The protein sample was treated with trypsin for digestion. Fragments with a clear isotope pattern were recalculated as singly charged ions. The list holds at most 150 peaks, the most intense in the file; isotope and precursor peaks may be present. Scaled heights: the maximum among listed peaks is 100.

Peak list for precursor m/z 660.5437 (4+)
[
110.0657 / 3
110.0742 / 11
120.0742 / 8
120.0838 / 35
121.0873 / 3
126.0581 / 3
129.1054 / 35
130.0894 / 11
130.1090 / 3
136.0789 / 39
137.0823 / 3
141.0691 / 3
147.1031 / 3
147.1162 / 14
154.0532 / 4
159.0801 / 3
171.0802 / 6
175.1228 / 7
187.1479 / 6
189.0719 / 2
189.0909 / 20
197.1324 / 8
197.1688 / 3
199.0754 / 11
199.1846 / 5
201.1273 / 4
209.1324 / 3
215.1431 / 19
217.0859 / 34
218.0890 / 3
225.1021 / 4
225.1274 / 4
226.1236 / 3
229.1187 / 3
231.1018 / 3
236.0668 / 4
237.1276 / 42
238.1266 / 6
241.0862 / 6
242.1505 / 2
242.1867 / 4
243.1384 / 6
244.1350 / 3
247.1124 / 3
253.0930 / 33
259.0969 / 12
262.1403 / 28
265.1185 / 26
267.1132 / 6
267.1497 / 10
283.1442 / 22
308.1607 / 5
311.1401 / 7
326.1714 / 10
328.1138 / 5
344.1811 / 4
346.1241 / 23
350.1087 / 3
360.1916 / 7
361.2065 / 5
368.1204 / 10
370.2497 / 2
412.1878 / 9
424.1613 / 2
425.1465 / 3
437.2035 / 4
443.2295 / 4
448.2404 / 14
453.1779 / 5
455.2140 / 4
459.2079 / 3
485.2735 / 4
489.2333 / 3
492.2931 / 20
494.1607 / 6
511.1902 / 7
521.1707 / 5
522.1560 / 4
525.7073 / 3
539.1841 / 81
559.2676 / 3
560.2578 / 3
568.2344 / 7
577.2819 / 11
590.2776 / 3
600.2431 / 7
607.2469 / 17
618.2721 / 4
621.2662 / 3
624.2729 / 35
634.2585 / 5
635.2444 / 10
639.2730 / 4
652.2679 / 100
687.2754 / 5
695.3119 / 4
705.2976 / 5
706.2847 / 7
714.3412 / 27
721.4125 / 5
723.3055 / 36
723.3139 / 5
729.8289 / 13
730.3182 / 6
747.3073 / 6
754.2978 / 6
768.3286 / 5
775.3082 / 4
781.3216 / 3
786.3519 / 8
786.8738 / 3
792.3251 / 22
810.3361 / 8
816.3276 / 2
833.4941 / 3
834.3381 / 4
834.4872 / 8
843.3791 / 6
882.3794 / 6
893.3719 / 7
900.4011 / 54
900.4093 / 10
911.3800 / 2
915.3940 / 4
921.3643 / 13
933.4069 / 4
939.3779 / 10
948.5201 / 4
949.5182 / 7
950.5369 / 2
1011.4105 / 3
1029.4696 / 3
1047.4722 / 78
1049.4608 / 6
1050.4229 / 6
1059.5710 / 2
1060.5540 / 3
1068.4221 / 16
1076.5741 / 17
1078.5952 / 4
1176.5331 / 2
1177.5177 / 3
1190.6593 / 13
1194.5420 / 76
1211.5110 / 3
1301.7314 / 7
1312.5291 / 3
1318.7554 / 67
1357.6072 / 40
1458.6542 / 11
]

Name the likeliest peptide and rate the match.
DHDGNLASEELTYFFGEHESVDK [98%]

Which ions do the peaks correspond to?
{"262.1403": "y2+", "361.2065": "y3+", "448.2404": "y4+", "577.2819": "y5+", "714.3412": "y6+", "843.3791": "y7+", "900.4093": "y8+", "1047.4722": "y9+", "1194.5420": "y10+", "1357.6072": "y11+", "1458.6542": "y12+", "729.8289": "y12++", "253.0930": "b2+", "368.1204": "b3+", "539.1841": "b5+", "652.2679": "b6+", "723.3055": "b7+", "810.3361": "b8+", "939.3779": "b9+", "1068.4221": "b10+", "723.3139": "b13++", "344.1811": "y3-NH3+", "559.2676": "y5-H2O+", "560.2578": "y5-NH3+", "1029.4696": "y9-H2O+", "1176.5331": "y10-H2O+", "1177.5177": "y10-NH3+", "350.1087": "b3-H2O+", "521.1707": "b5-H2O+", "522.1560": "b5-NH3+", "634.2585": "b6-H2O+", "635.2444": "b6-NH3+", "705.2976": "b7-H2O+", "706.2847": "b7-NH3+", "792.3251": "b8-H2O+", "921.3643": "b9-H2O+", "525.7073": "b10-H2O++", "511.1902": "a5+", "624.2729": "a6+", "695.3119": "a7+", "911.3800": "a9+", "265.1185": "internal TY", "283.1442": "internal YF-CO", "311.1401": "internal YF", "328.1138": "internal SEE-H2O", "346.1241": "internal SEE", "412.1878": "internal TYF", "459.2079": "internal SEEL"}

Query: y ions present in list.
y2, y3, y4, y5, y6, y7, y8, y9, y10, y11 and y12.

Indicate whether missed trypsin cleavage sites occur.
None present.